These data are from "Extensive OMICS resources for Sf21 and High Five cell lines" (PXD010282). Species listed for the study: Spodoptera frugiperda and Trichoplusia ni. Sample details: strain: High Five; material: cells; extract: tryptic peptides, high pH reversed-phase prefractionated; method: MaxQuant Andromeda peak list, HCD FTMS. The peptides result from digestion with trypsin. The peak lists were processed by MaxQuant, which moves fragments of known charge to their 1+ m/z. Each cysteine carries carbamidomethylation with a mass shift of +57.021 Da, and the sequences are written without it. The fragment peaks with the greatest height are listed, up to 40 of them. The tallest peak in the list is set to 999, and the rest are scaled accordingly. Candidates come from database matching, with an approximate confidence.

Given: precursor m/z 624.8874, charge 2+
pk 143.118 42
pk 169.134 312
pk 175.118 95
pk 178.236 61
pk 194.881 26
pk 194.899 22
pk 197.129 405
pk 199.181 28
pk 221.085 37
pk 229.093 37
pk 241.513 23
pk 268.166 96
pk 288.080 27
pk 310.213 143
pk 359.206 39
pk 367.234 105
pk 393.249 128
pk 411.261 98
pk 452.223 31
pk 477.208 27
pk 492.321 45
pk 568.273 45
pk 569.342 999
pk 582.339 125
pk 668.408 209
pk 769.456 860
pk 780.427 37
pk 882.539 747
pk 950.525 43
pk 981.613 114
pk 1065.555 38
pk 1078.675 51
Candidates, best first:
* GLPVITVPLPSR: 99%
Monoisotopic mass: 1247.7602 Da; Bonds covered: 8 of 11; Protein match: Calcium uniporter protein (LOC113502318, A0A7E5WG12); Species: Trichoplusia ni
Assigned peaks: 569.342 y5, 769.456 y7, 882.539 y8, 197.129 internal PV, 169.134 internal PV-CO, 668.408 y6, 310.213 internal LPV, 981.613 y9, 367.234 b4, 411.261 internal PVIT, 268.166 b3, 175.118 y1, 1078.675 y10, 143.118 a2, 359.206 y3